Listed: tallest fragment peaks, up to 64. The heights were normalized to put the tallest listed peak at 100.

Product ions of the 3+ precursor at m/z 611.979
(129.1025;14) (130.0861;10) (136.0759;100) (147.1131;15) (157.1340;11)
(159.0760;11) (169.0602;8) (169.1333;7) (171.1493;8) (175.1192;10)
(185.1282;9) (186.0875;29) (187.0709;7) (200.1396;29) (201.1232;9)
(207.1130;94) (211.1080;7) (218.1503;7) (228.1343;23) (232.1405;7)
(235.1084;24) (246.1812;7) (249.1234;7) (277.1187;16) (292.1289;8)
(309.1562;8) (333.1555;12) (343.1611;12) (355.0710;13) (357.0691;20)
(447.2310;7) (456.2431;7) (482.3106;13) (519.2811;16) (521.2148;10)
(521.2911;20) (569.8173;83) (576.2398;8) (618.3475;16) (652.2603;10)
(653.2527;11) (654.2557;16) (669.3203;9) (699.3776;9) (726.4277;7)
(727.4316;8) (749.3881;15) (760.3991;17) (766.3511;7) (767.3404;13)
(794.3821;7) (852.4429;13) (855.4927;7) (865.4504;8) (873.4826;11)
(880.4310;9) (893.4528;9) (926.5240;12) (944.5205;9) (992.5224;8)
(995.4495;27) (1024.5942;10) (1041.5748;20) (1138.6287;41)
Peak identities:
* 129.1025 = y1-H2O
* 130.0861 = y1-NH3
* 136.0759 = imm. Y
* 147.1131 = y1
* 157.1340 = AL-CO internal
* 185.1282 = AL internal
* 186.0875 = GQ internal
* 207.1130 = a2
* 235.1084 = b2
* 246.1812 = y2
* 249.1234 = FE-CO internal
* 277.1187 = FE internal
* 292.1289 = b3
* 333.1555 = GQF internal
* 482.3106 = y4
* 521.2911 = y9^2
* 569.8173 = y10^2
* 760.3991 = y6
* 873.4826 = y7
* 944.5205 = y8
* 1041.5748 = y9
* 1138.6287 = y10
Candidate sequences:
#1 AYGQFEPPALYDHVVK (prob. 0.99)
PTMs: none; Explained intensity: 55%; Backbone bonds with an ion: 10 of 15; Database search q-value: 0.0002; Protein's organism: Escherichia coli; Measured neutral mass: 1832.915 Da; Order not shown by the fragments: A1-Y2, Q4-E6, Y11-D12, H13-V14

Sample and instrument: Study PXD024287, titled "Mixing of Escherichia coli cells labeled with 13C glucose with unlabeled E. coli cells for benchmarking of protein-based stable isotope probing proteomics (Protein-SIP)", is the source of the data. This one is from Escherichia coli. Sample conditions: strain: K-12; material: cell pellet; medium: M9 minimal medium with glucose. The digest was prepared with trypsin. These are HCD spectra acquired on Q Exactive Plus.